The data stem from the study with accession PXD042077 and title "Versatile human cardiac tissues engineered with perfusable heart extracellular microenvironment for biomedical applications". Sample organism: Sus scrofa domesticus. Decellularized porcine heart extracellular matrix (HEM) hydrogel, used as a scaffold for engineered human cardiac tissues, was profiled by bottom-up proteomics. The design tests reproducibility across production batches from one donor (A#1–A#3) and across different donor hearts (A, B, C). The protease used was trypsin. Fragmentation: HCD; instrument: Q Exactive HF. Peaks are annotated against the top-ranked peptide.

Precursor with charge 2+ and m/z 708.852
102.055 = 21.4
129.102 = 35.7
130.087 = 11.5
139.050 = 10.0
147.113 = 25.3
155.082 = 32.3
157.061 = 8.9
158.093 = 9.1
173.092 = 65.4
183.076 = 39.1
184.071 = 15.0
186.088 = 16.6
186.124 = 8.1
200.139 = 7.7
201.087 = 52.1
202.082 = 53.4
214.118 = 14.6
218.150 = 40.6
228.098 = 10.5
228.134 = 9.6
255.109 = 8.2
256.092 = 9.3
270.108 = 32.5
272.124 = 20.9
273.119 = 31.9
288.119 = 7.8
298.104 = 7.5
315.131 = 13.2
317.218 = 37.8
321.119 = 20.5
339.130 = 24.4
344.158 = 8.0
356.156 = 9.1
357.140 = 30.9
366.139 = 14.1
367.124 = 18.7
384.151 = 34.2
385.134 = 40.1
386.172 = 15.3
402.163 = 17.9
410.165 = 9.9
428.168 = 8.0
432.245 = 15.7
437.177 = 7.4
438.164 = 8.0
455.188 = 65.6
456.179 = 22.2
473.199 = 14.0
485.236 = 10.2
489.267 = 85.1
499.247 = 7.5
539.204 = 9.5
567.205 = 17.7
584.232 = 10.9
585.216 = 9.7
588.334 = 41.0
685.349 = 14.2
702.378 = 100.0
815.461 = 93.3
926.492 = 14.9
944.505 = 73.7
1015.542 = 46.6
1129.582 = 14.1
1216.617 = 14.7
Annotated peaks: y1 (147.113); y2 (218.150); y3 (317.218); y4 (432.245); y5 (489.267); y6 (588.334); y7 (702.378); y8 (815.461); y9 (944.505); y10 (1015.542); y11 (1129.582); y12 (1216.617); b2 (201.087); b3 (288.119); b4 (402.163); b5 (473.199); y1-H2O (129.102); y1-NH3 (130.087); y2-H2O (200.139); y7-NH3 (685.349); y9-H2O (926.492); b2-H2O (183.076); b3-H2O (270.108); b4-H2O (384.151); b4-NH3 (385.134); b5-H2O (455.188); b6-H2O (584.232); b6-NH3 (585.216); a1 (102.055); a2 (173.092); NA-CO internal (158.093); SN-H2O internal (184.071); NA internal (186.088); NV-CO internal (186.124); SN internal (202.082); NV internal (214.118); IN internal (228.134); ASN-H2O internal (255.109); VGD internal (272.124); ASN internal (273.119); NAE internal (315.131); ASNA internal (344.158)
Matches: {"EASNAEINVGDVAK": 0.99}
Modified residues: none | Formula: C58H97N17O24 | Calculated monoisotopic mass: 1415.6892 Da | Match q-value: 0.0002 | Measured neutral mass: 1415.689 Da | Residues the ladder does not order: E1-A2